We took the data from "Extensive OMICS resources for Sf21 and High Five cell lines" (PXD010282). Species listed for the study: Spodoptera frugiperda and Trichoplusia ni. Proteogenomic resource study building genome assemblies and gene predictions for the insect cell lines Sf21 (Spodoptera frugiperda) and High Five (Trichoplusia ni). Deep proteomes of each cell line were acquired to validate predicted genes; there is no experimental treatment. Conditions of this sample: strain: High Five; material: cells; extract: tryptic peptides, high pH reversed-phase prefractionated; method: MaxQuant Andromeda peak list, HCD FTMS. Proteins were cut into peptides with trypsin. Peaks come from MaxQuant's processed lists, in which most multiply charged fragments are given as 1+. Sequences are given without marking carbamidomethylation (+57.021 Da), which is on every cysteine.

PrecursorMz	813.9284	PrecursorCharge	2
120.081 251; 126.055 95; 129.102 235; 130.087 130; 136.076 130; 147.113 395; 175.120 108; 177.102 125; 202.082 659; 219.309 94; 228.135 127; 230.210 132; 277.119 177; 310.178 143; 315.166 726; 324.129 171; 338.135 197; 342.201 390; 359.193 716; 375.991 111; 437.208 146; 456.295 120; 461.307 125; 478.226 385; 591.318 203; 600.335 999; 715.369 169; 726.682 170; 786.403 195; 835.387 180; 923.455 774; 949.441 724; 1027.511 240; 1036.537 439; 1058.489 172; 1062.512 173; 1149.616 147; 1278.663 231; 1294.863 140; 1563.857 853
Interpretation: SNLYLIHADPENLK - 0.99
Elemental formula: C73H115N19O23
Calculated mass: 1625.8413 Da
Precursor error: +0.6 ppm
Precursor neutral mass: 1625.842 Da
Order not fixed by the main ion series: S1-N2, P10-L13
Annotated peaks: y5 = 600.335, y8 = 923.455, b3 = 315.166, b2 = 202.082, y9 = 1036.537, y1 = 147.113, b4 = 478.226, b9 = 1027.511, y1-H2O = 129.102, b5 = 591.318, y7 = 786.403, int HAD = 324.129, y6 = 715.369, y10 = 1149.616, Y immonium = 136.076, y1-NH3 = 130.087, int NL = 228.135